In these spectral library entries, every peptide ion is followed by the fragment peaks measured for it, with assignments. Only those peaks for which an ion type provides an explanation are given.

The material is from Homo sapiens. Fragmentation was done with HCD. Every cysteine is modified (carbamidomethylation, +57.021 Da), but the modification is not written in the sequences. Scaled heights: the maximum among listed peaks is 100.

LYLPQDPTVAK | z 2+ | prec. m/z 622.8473
129.102=4.6 y1-H2O
130.086=1.1 y1-NH3
136.076=18.6 Imm-Y
147.113=1.7 y1
183.149=1.7 int(LP-CO)
200.140=1.1 y2-H2O
211.143=1.6 int(LP)
218.150=2.2 y2
226.118=5.7 int(PQ)
249.159=64.5 a2
277.154=82.8 b2
341.145=12.9 int(PQD)
369.213=1.4 int(PTVA)
390.237=4.3 b3
419.719=2.7 y8-NH3(2+)
428.231=55.4 y8(2+)
454.226=1.7 int(LPQD)
484.775=14.2 y9(2+)
515.318=34.2 y5
630.341=10.6 y6
638.314=7.4 int(PQDPTV)
740.387=1.5 y7-H2O
758.401=7.5 y7
855.454=100.0 y8
968.538=13.4 y9
1131.602=2.2 y10
Estimated confidence: 99%

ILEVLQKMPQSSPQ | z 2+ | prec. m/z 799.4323
129.066=2.0 y1-H2O
130.050=5.0 y1-NH3
147.076=22.8 y1
157.097=5.3 int(SP-CO)
185.092=5.4 int(SP)
185.165=1.7 int(VL-CO)
199.180=24.2 a2
201.123=5.6 int(EV-CO)
213.159=4.0 int(VL)
215.138=2.2 int(LE-CO)
226.118=12.2 y2-H2O
227.102=6.3 y2-NH3
227.175=22.5 b2
229.118=4.6 int(EV)
242.150=7.7 int(LQ)
243.132=6.1 int(LE)
244.129=100.0 y2
257.161=3.1 int(QK)
313.150=3.7 y3-H2O
331.161=7.0 y3
342.202=9.6 int(LEV)
356.218=21.6 b3
400.182=10.3 y4-H2O
427.289=3.9 a4
455.286=12.4 b4
540.375=1.8 a5
568.370=2.1 b5
643.305=19.6 y6
696.430=1.9 b6
774.342=1.9 y7
902.440=5.7 y8
955.563=9.8 b8
1143.581=5.6 y10
1242.645=1.7 y11
Estimated confidence: 99%

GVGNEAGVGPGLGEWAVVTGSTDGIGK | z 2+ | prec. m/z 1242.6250
129.102=11.8 a2
147.112=13.7 y1
204.135=28.0 y2
374.239=29.5 y4
656.338=15.8 a8
667.303=48.0 b8-NH3
684.339=19.6 b8
734.360=45.8 y8
835.409=78.6 y9
934.485=89.1 y10
1033.553=25.1 y11
1104.586=44.6 y12
1290.652=23.0 y13
1419.722=18.9 y14
1476.719=59.0 y15
1743.907=50.5 y18
1800.891=100.0 y19
1957.015=17.3 y21
Estimated confidence: 99%

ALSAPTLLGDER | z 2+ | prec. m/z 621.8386
131.081=1.8 int(SA-CO)
141.102=1.7 int(AP-CO)
157.134=31.1 a2
159.076=2.3 int(SA)
169.097=1.8 int(AP)
171.113=2.3 int(LG)
175.119=6.2 y1
181.096=2.5 int(PT-H2O)
183.113=1.9 int(LS-H2O)
185.128=21.3 b2
199.108=3.9 int(PT)
201.123=4.0 int(LS)
215.139=1.9 int(TL)
254.150=30.6 b3-H2O
272.160=14.1 b3
294.181=6.8 int(PTL-H2O)
304.161=28.5 y2
312.192=3.0 int(PTL)
325.187=14.7 b4-H2O
343.198=1.7 b4
425.275=1.9 int(PTLL)
441.735=1.3 y8-H2O(2+)
450.742=23.1 y8(2+)
476.210=13.1 y4
520.770=1.2 y10-H2O(2+)
589.294=14.0 y5
597.324=2.9 int(PTLLGD)
702.377=11.0 y6
803.424=11.0 y7
882.470=4.6 y8-H2O
883.459=3.0 y8-NH3
900.478=100.0 y8
971.513=10.1 y9
1040.533=1.7 y10-H2O
1058.546=38.1 y10
Estimated confidence: 99%

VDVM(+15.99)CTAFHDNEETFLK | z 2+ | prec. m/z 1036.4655
120.081=67.0 Imm-F
129.102=65.0 y1-H2O
130.087=51.6 y1-NH3
147.113=100.0 y1
187.108=19.7 a2
215.102=68.5 b2
260.197=80.6 y2
314.171=79.4 b3
362.138=20.4 int(DVM(+15.99))
378.167=18.9 int(ETF)
397.208=18.6 b4-CH4SO
407.267=53.7 y3
461.208=44.3 b4
508.311=34.9 y4
824.823=20.5 b14-NH3(2+)
880.443=33.5 y7
995.466=47.6 y8
996.474=55.3 y8 M+1
1128.475=18.7 b10-CH4SO
1132.526=71.1 y9
1133.530=79.7 y9 M+1
1279.603=51.9 y10
1280.599=65.5 y10 M+1
1350.634=33.0 y11
1451.685=19.1 y12
Estimated confidence: 90%